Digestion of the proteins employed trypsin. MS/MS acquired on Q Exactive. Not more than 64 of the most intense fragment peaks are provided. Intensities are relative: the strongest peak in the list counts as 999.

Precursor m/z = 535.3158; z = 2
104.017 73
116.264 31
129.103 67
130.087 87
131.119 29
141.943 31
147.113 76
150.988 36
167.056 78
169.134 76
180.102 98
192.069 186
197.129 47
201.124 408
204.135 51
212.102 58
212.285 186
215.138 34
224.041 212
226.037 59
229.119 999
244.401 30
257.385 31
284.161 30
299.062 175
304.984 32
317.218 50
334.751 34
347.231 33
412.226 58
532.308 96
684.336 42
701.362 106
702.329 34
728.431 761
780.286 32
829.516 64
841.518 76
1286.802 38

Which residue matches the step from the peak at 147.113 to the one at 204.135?
The gap comes to 57.022. The residue that fits is glycine (G), residue mass 57.021.

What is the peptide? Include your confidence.
1. VEIPVSQLGK	99%

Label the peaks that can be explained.
y1: 147.113
y2: 204.135
y3: 317.218
y5: 532.308
y7: 728.431
y8: 841.518
b2: 229.119
y1-H2O: 129.103
y1-NH3: 130.087
a2: 201.124
int. PV-CO: 169.134
int. PV: 197.129
int. PVS: 284.161

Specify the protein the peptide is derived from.
Glutamine synthetase (glnA, P12425), residues 35 to 44.

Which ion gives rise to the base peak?
m/z 229.119 is b2: the first 2 residues (VE), charge 1+.

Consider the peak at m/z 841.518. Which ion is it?
The peak at m/z 841.518 is assigned to y8, which represents the last 8 residues (IPVSQLGK), charge 1+.

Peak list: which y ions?
y1, y2, y3, y5, y7 and y8.